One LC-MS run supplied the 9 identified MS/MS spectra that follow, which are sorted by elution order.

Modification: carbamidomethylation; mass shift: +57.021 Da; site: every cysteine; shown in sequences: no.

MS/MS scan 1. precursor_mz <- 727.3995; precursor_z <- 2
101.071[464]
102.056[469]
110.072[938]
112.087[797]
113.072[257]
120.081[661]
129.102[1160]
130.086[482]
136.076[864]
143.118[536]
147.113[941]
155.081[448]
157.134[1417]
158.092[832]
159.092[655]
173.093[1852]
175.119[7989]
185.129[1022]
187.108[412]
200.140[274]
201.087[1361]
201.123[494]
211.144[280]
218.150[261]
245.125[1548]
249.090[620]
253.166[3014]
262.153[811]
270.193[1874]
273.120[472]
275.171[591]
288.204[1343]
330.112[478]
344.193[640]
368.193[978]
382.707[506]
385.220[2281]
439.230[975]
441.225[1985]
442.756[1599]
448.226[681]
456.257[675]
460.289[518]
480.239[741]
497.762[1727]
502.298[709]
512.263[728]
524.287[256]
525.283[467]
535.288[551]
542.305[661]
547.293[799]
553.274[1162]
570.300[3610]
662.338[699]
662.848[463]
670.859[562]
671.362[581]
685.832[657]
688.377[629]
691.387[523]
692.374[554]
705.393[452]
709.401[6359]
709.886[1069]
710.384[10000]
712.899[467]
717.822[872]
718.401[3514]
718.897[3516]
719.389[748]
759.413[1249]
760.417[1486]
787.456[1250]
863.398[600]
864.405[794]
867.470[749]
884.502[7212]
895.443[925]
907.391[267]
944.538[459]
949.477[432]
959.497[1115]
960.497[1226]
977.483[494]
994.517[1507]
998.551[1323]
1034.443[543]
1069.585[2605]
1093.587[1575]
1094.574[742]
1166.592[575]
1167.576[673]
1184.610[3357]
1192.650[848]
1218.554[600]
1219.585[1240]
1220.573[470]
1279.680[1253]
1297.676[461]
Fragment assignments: R-17 immonium = 112.087, y1-17 = 158.092, y1 = 175.119, VS internal = 187.108, y2-17 = 245.125, b2-17 = 253.166, y2 = 262.153, b2 = 270.193, y3-17 = 344.193, b3-17 = 368.193, b7^2+ = 382.707, b3 = 385.220, b4-17 = 439.230, y8^2+ = 442.756, b8^2+ = 448.226, b4 = 456.257, y4 = 460.289, b9^2+ = 497.762, PPMVV internal = 524.287, a5 = 542.305, b10^2+ = 547.293, b5-17 = 553.274, b5 = 570.300, y12^2+ = 670.859, y12^2+ iso1 = 671.362, p-18^2+ = 718.401, p-17^2+ = 718.897, p-17^2+ iso1 = 719.389, y7 = 787.456, y8-17 = 867.470, y8 = 884.502, b8 = 895.443, b9-17 = 977.483, b9 = 994.517, y9 = 998.551, y10 = 1069.585, b10 = 1093.587, b10 iso1 = 1094.574, y11-18 = 1166.592, y11-17 = 1167.576, y11 = 1184.610, b11 = 1192.650, b12 = 1279.680
Likeliest peptide: IRDANPPMVVVSR
Reliability: high
Could also be: none in contention
PTMs: none; Protein's organism: Photorhabdus laumondii; Residues whose order the peaks leave open: none

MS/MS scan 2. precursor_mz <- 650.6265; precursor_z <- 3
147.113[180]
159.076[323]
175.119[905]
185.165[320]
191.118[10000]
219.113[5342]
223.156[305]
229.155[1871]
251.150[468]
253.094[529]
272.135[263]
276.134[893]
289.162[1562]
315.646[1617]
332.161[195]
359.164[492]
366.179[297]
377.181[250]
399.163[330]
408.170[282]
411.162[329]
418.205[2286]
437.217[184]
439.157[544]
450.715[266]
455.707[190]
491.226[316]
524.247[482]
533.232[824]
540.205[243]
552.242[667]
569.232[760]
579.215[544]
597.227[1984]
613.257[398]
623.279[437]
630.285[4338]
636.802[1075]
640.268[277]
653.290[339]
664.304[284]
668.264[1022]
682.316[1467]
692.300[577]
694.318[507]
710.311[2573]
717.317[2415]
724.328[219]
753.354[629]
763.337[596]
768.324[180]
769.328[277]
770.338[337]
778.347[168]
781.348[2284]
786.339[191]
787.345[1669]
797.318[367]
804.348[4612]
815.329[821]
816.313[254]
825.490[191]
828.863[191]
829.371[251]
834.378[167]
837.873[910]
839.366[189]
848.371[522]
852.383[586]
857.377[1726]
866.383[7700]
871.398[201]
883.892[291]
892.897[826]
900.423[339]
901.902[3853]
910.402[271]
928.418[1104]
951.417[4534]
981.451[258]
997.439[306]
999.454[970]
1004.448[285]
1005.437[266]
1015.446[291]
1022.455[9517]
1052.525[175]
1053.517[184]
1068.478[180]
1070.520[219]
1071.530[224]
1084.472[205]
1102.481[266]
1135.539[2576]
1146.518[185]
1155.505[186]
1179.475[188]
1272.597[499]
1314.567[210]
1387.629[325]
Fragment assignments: GT internal = 159.076, y1 = 175.119, a2 = 191.118, b2 = 219.113, HI-28 internal = 223.156, HI internal = 251.150, DH internal = 253.094, y2-17 = 272.135, b3 = 276.134, y2 = 289.162, y5^2+ = 315.646, y6^2+ = 359.164, DHI internal = 366.179, b4 = 377.181, b8-18^2+ = 399.163, b8^2+ = 408.170, y3 = 418.205, DHIA internal = 437.217, GEDH internal = 439.157, b9-18^2+ = 455.707, b10-18^2+ = 491.226, y4 = 533.232, y5-17 = 613.257, y5 = 630.285, y11^2+ = 636.802, y12^2+ = 694.318, y6 = 717.317, y14-18^2+ = 778.347, y7-18 = 786.339, y14^2+ = 787.345, b8-18 = 797.318, y7 = 804.348, b8 = 815.329, y15-18^2+ = 828.863, y15-18^2+ iso1 = 829.371, y15^2+ = 837.873, y16-18^2+ = 857.377, y16^2+ = 866.383, y17-18^2+ = 892.897, a9 = 900.423, y17^2+ = 901.902, b9-18 = 910.402, b9 = 928.418, y8 = 951.417, b10-18 = 981.451, b10 = 999.454, y9-18 = 1004.448, y9-17 = 1005.437, y9 = 1022.455, y10 = 1135.539, b11 = 1146.518, y11 = 1272.597, y12 = 1387.629
Likeliest peptide: FAGTGEDHIAFSSPDENR
Reliability: high
Could also be: none in contention
PTMs: none; Protein's organism: Photorhabdus laumondii; Residues whose order the peaks leave open: G5-E6

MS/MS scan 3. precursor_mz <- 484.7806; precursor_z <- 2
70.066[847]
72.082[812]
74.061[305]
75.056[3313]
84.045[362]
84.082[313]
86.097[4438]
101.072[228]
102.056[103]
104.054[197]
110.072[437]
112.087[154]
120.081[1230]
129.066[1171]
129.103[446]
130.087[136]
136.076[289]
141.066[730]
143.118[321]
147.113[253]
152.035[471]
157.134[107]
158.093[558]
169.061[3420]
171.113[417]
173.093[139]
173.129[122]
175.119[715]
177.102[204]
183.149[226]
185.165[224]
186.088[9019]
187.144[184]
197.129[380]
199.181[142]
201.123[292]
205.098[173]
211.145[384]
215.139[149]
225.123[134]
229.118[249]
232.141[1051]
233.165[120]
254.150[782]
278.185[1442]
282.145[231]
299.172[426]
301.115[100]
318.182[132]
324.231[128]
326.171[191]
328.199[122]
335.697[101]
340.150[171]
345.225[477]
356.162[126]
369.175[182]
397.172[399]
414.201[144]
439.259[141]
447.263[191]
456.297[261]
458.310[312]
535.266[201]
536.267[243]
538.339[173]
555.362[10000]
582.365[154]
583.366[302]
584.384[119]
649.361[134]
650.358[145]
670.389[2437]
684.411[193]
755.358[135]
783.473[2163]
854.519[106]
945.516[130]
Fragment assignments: P immonium = 70.066, Q-17 immonium = 84.045, L/I immonium = 86.097, Q immonium = 101.072, R-17 immonium = 112.087, IG-28 internal = 143.118, a2 = 158.093, b2-17 = 169.061, IG internal = 171.113, y1 = 175.119, PL-28 internal = 183.149, b2 = 186.088, ID-28 internal = 201.123, PL internal = 211.145, ID internal = 229.118, y2 = 232.141, y5^2+ = 278.185, b3-17 = 282.145, b3 = 299.172, PLI internal = 324.231, IDP internal = 326.171, y3-17 = 328.199, y6^2+ = 335.697, y3 = 345.225, b4-17 = 397.172, b4 = 414.201, IDPL internal = 439.259, y8-18^2+ = 447.263, y4 = 458.310, y5-17 = 538.339, y5 = 555.362, y6 = 670.389, y7 = 783.473
Likeliest peptide: GQIDPLIGR
Reliability: high
Could also be: none in contention
PTMs: none; Protein's organism: Photorhabdus laumondii; Residues whose order the peaks leave open: G1-Q2

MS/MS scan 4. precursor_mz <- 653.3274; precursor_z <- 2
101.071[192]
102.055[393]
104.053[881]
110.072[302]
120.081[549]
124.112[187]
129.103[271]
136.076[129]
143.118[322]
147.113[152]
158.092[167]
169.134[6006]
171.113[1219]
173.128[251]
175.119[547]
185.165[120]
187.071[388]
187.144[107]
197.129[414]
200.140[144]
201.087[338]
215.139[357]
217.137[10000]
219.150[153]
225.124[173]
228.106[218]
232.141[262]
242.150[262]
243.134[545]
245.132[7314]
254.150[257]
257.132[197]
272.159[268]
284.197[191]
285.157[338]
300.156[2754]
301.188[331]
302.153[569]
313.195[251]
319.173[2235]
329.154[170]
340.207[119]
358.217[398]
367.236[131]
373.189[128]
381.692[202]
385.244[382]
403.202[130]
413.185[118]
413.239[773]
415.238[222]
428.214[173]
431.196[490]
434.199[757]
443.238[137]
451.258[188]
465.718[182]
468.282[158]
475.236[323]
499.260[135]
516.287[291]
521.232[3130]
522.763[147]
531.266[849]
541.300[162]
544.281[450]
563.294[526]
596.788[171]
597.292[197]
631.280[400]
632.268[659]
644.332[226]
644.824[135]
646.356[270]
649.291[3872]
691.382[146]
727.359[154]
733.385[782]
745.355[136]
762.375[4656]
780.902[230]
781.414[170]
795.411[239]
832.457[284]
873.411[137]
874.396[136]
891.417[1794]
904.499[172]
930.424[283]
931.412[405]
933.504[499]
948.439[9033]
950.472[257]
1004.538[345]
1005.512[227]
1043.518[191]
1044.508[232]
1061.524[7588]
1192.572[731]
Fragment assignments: Q immonium = 101.071, E immonium = 102.055, M immonium = 104.053, y1-17 = 158.092, y1 = 175.119, GE internal = 187.071, EL-28 internal = 215.139, a2 = 217.137, EL-18 internal = 225.124, y2 = 232.141, LQ internal = 242.150, EL internal = 243.134, b2 = 245.132, LGE internal = 300.156, MLG internal = 302.153, y3 = 319.173, b3-18 = 340.207, b3 = 358.217, y7^2+ = 381.692, LGEL internal = 413.239, b4 = 415.238, GELQ internal = 428.214, MLGE internal = 431.196, y4 = 434.199, y9-18^2+ = 465.718, a5 = 516.287, y5 = 521.232, y10^2+ = 531.266, b5 = 544.281, y11^2+ = 596.788, y11^2+ iso1 = 597.292, y6-18 = 631.280, y6-17 = 632.268, y6 = 649.291, y7-17 = 745.355, y7 = 762.375, y8-18 = 873.411, y8-17 = 874.396, y8 = 891.417, y9-18 = 930.424, y9-17 = 931.412, y9 = 948.439, y10-18 = 1043.518, y10-18 iso1 = 1044.508, y10 = 1061.524, y11 = 1192.572
Likeliest peptide: LMLGELQSDSGR
Reliability: high
Could also be: none in contention
PTMs: none; Protein's organism: Photorhabdus laumondii; Residues whose order the peaks leave open: none
Probable co-eluting peptide: VANLGSLGDQVNVKPGYAR, 3+, precursor 653.35. Ions: b2 = 171.113, b3 = 285.157, y5 = 563.294, y6 = 691.382, y8 = 904.499

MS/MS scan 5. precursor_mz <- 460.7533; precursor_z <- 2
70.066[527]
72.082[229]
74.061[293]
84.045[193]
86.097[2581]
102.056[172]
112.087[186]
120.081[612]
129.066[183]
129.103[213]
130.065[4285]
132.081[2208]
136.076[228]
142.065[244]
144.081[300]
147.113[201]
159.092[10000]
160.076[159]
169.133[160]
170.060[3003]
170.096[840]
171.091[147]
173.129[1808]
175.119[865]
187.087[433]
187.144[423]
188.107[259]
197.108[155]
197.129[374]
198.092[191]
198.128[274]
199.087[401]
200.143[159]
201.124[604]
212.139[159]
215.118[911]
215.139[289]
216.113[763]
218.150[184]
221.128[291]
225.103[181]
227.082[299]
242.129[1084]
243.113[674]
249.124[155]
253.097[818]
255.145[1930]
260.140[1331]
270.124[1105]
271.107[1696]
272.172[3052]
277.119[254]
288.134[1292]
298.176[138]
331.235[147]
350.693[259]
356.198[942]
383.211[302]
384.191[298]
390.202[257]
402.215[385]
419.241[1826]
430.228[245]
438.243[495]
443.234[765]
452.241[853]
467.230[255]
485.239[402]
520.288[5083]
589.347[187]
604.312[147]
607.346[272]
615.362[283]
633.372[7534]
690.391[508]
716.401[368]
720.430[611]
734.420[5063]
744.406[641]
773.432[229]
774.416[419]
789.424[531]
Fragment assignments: P immonium = 70.066, T immonium = 74.061, L/I immonium = 86.097, R-17 immonium = 112.087, F immonium = 120.081, W immonium = 159.092, y1 = 175.119, TL-28 internal = 187.144, TL-18 internal = 197.129, TL internal = 215.139, TF-28 internal = 221.128, TF internal = 249.124, y2-17 = 255.145, a2 = 260.140, b2-18 = 270.124, y2 = 272.172, b2 = 288.134, b3-18 = 383.211, y3-17 = 402.215, y3 = 419.241, p-17^2+ = 452.241, y4 = 520.288, y5-18 = 615.362, y5 = 633.372, y6 = 734.420
Likeliest peptide: WTLTFPR
Reliability: high
Could also be: none in contention
PTMs: none; Protein's organism: Photorhabdus laumondii; Residues whose order the peaks leave open: none

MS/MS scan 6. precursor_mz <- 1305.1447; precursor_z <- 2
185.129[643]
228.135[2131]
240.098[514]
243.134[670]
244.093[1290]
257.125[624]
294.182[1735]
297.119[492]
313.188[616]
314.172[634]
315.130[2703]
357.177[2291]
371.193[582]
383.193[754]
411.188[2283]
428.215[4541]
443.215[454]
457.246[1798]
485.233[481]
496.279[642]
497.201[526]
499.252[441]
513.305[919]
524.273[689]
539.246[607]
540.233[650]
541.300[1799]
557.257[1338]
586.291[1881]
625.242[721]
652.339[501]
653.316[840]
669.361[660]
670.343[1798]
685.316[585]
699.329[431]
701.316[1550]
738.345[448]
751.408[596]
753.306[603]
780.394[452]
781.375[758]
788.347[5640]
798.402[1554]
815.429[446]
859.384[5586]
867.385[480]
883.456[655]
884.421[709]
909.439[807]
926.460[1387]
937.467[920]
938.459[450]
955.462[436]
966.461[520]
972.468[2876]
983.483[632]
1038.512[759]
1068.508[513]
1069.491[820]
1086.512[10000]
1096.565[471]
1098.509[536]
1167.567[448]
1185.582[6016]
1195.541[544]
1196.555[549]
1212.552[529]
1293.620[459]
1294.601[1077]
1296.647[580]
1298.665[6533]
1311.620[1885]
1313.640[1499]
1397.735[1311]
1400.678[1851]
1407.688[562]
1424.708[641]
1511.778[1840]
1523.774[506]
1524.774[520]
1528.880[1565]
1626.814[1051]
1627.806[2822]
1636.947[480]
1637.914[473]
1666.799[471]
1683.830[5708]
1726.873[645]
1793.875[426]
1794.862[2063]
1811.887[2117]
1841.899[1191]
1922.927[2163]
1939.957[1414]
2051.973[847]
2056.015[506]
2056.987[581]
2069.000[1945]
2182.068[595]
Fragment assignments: AL internal = 185.129, b2 = 228.135, LE internal = 243.134, NE internal = 244.093, QQ internal = 257.125, y2 = 294.182, NEA-18 internal = 297.119, EAL internal = 314.172, NEA internal = 315.130, b3 = 357.177, LEQ internal = 371.193, b4-17 = 411.188, b4 = 428.215, EALE internal = 443.215, y3 = 457.246, LEQQ internal = 499.252, a5 = 513.305, b5-17 = 524.273, b5 = 541.300, y4 = 586.291, b6-17 = 653.316, b6 = 670.343, y5 = 701.316, b7-18 = 780.394, b7-17 = 781.375, y6 = 788.347, b7 = 798.402, y7 = 859.384, b8-17 = 909.439, b8 = 926.460, b9-17 = 966.461, y8 = 972.468, b9 = 983.483, y9-18 = 1068.508, y9-17 = 1069.491, y9 = 1086.512, b10 = 1098.509, y10-18 = 1167.567, y10 = 1185.582, b11 = 1212.552, b12-18 = 1293.620, b12-17 = 1294.601, y11 = 1298.665, b12 = 1311.620, y12 = 1397.735, b13-17 = 1407.688, b13 = 1424.708, y13 = 1511.778, b14 = 1523.774, b14 iso1 = 1524.774, y14 = 1626.814, y15-17 = 1666.799, y15 = 1683.830, y16-18 = 1793.875, y16-17 = 1794.862, y16 = 1811.887, y17-17 = 1922.927, y17 = 1939.957, y18-17 = 2051.973, y18 = 2069.000, y19 = 2182.068
Likeliest peptide: LNEALEQQGDNVLVNLASDEYFK
Reliability: high
Could also be: none in contention
PTMs: none; Protein's organism: Photorhabdus laumondii; Residues whose order the peaks leave open: L1-N2, F22-K23

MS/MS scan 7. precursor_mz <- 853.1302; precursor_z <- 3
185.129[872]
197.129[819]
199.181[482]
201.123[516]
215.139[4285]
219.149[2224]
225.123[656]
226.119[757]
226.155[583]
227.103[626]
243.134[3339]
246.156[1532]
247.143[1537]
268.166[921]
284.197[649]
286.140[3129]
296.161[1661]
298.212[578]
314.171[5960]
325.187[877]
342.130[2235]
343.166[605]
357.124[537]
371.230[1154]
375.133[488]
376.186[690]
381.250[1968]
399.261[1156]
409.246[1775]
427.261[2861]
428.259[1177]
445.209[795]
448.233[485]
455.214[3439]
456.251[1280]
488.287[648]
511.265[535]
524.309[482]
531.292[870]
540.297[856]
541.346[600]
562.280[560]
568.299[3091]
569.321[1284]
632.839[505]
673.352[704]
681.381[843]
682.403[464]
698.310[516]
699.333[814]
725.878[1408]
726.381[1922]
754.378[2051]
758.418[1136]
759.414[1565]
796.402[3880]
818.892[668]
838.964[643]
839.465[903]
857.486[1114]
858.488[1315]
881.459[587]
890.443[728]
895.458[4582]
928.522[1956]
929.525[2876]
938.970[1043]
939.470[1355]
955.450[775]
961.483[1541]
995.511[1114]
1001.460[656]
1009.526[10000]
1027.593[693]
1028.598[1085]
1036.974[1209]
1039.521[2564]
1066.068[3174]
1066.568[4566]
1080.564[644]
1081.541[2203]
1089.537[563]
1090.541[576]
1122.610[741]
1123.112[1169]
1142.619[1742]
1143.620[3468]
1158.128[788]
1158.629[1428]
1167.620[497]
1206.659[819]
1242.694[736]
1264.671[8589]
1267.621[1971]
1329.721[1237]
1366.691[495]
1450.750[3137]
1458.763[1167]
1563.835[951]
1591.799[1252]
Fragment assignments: LA internal = 185.129, a2 = 215.139, b2-18 = 225.123, PK internal = 226.155, PE internal = 227.103, b2 = 243.134, b3-18 = 296.161, LAI internal = 298.212, b3 = 314.171, PED internal = 342.130, a4 = 399.261, b4-18 = 409.246, b4 = 427.261, b4 iso1 = 428.259, IPED internal = 455.214, y8-18^2+ = 511.265, PEDII internal = 568.299, y10^2+ = 632.839, y11^2+ = 725.878, y11^2+ iso1 = 726.381, PEDIIW internal = 754.378, y6-17 = 796.402, y13^2+ = 838.964, y13^2+ iso1 = 839.465, b8 = 881.459, b16^2+ = 929.525, y16^2+ = 1009.526, y8 = 1039.521, y17^2+ = 1066.068, b18-17^2+ = 1066.568, y18^2+ = 1122.610, y18^2+ iso1 = 1123.112, y19^2+ = 1158.128, y19^2+ iso1 = 1158.629, y9 = 1167.620, y10 = 1264.671, y11 = 1450.750, y12 = 1563.835
Likeliest peptide: ELAIIPEDIIWPKPEIYQSFR
Reliability: high
Could also be: none in contention
PTMs: none; Protein's organism: Photorhabdus laumondii; Residues whose order the peaks leave open: E1-L2, P6-D8, P14-I16, Y17-R21
Probable co-eluting peptide: FVESVDVAVNLGIDAR, 2+, precursor 852.45. Ions: y2 = 246.156, b2 = 247.143, b3 = 376.186, y5 = 531.292, b5 = 562.280, y7 = 758.418, y8 = 857.486, y9 = 928.522, y10 = 1027.593, y11 = 1142.619, b14 = 1458.763

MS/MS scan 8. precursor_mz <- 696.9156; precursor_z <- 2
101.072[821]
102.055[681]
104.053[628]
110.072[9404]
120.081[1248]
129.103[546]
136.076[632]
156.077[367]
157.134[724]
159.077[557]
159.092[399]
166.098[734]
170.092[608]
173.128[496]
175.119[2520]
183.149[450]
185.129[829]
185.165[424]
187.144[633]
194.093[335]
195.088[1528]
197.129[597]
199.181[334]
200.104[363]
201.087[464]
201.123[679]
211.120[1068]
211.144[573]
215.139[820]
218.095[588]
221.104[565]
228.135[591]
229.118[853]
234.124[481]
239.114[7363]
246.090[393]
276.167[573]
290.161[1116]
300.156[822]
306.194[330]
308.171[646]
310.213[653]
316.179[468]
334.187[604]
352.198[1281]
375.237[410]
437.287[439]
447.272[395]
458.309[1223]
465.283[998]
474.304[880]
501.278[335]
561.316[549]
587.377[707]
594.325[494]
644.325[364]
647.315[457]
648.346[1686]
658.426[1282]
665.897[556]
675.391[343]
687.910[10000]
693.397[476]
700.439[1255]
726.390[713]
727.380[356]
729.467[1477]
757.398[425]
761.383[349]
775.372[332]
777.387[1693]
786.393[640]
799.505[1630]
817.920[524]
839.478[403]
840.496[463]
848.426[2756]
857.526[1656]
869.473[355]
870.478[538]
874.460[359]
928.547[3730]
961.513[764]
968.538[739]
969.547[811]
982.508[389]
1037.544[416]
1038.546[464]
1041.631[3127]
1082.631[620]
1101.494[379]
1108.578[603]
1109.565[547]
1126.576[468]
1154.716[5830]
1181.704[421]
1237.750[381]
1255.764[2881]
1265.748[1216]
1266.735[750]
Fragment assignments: E immonium = 102.055, H immonium = 110.072, y1 = 175.119, TL-28 internal = 187.144, TL-18 internal = 197.129, EV-28 internal = 201.123, a2 = 211.120, TL internal = 215.139, b2-18 = 221.104, EV internal = 229.118, b2 = 239.114, LEG internal = 300.156, b3-18 = 334.187, b3 = 352.198, a4 = 437.287, b4-18 = 447.272, y4 = 458.309, b4 = 465.283, b5 = 594.325, p-18^2+ = 687.910, b6 = 693.397, y6 = 700.439, y7 = 799.505, y8 = 928.547, y9 = 1041.631, y10 = 1154.716, y11-18 = 1237.750, y11 = 1255.764
Likeliest peptide: HTLIEVLEGLLR
Reliability: high
Could also be: none in contention
PTMs: none; Protein's organism: Photorhabdus laumondii; Residues whose order the peaks leave open: L7-E8, G9-L11

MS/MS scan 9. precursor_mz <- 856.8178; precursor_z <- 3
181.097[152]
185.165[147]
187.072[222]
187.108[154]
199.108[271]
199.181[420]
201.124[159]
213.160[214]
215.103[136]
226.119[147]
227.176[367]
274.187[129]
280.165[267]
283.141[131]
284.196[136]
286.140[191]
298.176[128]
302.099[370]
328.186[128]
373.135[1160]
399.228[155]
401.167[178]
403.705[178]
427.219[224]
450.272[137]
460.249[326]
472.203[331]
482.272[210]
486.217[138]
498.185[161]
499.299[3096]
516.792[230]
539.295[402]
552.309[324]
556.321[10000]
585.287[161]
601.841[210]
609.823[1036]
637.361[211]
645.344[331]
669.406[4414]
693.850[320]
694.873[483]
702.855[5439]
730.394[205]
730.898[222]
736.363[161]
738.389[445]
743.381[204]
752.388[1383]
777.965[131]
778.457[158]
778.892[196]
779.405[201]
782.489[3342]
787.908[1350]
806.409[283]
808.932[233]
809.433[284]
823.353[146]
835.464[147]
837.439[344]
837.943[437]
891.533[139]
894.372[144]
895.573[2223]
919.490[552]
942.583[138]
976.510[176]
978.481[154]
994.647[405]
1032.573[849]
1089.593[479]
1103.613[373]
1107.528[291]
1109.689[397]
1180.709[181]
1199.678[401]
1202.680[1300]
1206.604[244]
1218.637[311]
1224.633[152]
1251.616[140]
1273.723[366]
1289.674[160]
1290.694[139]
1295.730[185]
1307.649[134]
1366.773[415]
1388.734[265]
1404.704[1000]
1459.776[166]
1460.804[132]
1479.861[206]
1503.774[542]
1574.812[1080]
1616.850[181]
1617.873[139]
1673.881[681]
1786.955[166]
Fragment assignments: PT-18 internal = 181.097, VI-28 internal = 185.165, AD internal = 187.072, DV-28 internal = 187.108, PT internal = 199.108, LI-28 internal = 199.181, TV internal = 201.124, VI internal = 213.160, DV internal = 215.103, PQ internal = 226.119, LI internal = 227.176, y2 = 274.187, VPT-18 internal = 280.165, GPQ internal = 283.141, LLG internal = 284.196, ADV internal = 286.140, VPT internal = 298.176, DAD internal = 302.099, DVI internal = 328.186, ADAD internal = 373.135, ADVI internal = 399.228, DADV internal = 401.167, PTVE internal = 427.219, b5-18 = 450.272, y4-17 = 482.272, y4 = 499.299, y5-17 = 539.295, y5 = 556.321, b11^2+ = 601.841, b12^2+ = 637.361, y6 = 669.406, b13^2+ = 694.873, b14^2+ = 730.394, b14^2+ iso1 = 730.898, b15-18^2+ = 778.892, b15-18^2+ iso1 = 779.405, y7 = 782.489, b15^2+ = 787.908, b16^2+ = 837.439, b16^2+ iso1 = 837.943, y8 = 895.573, b9 = 976.510, y9 = 994.647, b10 = 1089.593, y11 = 1180.709, y22^2+ = 1199.678, b11 = 1202.680, b12 = 1273.723, y12 = 1295.730, y13 = 1366.773, b13 = 1388.734, b14 = 1459.776, y14 = 1479.861, b15 = 1574.812, b16 = 1673.881, b17 = 1786.955
Likeliest peptide: AVPTVELEHLIADADVILLGPQVR
Reliability: high
Could also be: none in contention
PTMs: none; Protein's organism: Photorhabdus laumondii; Residues whose order the peaks leave open: A1-V2, P3-H9, P21-Q22, V23-R24

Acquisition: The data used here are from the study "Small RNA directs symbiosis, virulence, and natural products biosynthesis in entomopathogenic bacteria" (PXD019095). Origin (species): Photorhabdus laumondii. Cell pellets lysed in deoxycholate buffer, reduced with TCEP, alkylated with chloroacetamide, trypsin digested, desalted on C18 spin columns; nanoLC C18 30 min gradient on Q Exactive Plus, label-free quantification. The proteins underwent trypsin digestion.